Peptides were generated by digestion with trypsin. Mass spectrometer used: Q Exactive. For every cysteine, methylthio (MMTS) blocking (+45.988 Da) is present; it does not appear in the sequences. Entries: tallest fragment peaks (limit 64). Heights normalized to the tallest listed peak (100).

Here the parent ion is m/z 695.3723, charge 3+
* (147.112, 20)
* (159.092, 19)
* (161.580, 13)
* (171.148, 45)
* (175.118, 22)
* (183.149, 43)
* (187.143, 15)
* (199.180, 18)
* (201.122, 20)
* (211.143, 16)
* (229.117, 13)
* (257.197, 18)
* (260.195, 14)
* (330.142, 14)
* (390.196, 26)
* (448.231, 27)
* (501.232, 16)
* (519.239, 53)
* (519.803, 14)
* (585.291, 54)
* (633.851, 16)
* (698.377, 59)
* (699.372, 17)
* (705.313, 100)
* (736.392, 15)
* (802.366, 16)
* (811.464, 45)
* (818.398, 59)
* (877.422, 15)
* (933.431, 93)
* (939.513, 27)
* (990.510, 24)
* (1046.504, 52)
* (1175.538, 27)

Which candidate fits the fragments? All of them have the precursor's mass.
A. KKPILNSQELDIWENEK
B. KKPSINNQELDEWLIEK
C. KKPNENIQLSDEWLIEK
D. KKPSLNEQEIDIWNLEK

A, that is, KKPILNSQELDIWENEK.

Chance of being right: 0.99
Matched peaks:
y1 147.112
y3 390.196
y4 519.239
y5 705.313
y6 818.398
y7 933.431
y8 1046.504
y9 1175.538
b2 257.197
b9^2 519.803
b11^2 633.851
y4-18 501.232
int. PI-28 183.149
int. LD-28 201.122
int. PI 211.143
int. LD 229.117
int. NSQ 330.142
imm(W) 159.092